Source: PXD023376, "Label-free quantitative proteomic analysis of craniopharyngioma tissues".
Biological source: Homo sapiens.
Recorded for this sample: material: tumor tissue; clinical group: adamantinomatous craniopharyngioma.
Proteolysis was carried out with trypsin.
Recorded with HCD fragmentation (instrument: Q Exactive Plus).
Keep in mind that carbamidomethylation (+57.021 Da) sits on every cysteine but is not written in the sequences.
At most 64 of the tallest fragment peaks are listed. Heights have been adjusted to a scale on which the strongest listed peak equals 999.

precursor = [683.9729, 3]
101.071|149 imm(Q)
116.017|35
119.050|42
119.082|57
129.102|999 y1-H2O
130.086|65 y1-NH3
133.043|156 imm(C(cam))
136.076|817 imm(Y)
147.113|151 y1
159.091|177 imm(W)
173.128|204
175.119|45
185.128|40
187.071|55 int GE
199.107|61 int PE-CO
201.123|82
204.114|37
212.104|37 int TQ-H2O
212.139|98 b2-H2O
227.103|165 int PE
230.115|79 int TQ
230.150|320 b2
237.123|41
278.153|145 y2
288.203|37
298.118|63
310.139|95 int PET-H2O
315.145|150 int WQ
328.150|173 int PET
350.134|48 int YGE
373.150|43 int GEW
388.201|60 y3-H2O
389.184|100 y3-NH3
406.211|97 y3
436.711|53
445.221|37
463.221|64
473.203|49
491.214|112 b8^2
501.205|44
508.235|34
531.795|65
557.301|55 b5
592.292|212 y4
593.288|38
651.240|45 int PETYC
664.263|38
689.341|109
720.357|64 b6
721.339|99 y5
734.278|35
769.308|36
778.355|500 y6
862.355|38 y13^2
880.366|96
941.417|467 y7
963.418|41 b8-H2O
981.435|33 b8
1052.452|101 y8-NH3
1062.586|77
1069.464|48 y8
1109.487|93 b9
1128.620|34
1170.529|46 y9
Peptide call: TKPETYCTQYGEWQMK 0.99
Monoisotopic mass: 2048.8972 Da
Error: -0.2 ppm
Share of listed intensity explained: 81%
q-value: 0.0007
From protein: Laminin subunit beta-3 (LAMB3, Q13751)
Position in protein: 50-65
Precursor neutral mass: 2048.897 Da
Termini: one end was not made by the enzyme
Order taken from the database: T1-K2, E4-T5